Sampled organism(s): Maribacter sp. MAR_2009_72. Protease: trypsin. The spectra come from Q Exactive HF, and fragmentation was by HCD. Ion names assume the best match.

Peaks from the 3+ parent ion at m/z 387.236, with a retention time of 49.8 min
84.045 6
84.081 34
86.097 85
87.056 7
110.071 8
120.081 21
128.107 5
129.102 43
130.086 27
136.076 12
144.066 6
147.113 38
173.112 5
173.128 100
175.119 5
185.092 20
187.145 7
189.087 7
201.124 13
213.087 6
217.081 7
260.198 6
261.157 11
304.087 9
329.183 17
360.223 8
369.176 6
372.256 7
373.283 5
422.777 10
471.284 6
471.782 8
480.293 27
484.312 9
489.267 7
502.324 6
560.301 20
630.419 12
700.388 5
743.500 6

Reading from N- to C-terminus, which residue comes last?
Lysine (K).

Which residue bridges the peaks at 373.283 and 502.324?
Observed 129.041, residue mass 129.043, matched to glutamate (E).

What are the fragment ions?
ion	m/z
y1 +K	147.113
y2 +I	260.198
y3 +L	373.283
y3++	187.145
y4 +E	502.324
y5 +K	630.419
y6 +L	743.500
y6++	372.256
y7++ +T	422.777
y8++ +D	480.293
b2 +SI	201.124
y1-H2O	129.102
y1-NH3	130.086
y4-H2O	484.312
y8-H2O++	471.284
y8-NH3++	471.782
a2	173.128
DT-CO internal	189.087
DT internal	217.081
imm E-H2O	84.045
imm K-NH3	84.081
imm L/I	86.097

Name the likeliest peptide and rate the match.
1. SIDTLKELIK [0.99]

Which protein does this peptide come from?
Sugar phosphate isomerase/epimerase (SAMN05192545_3089, A0ABY0UVA0, Maribacter dokdonensis), residues 286 to 295 (shared; other genes: 1).

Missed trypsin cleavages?
1 in total, after K6.

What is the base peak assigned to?
For m/z 173.128, the assignment is a2: the first 2 residues (SI), charge 1+, minus CO.

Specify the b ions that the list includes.
b2.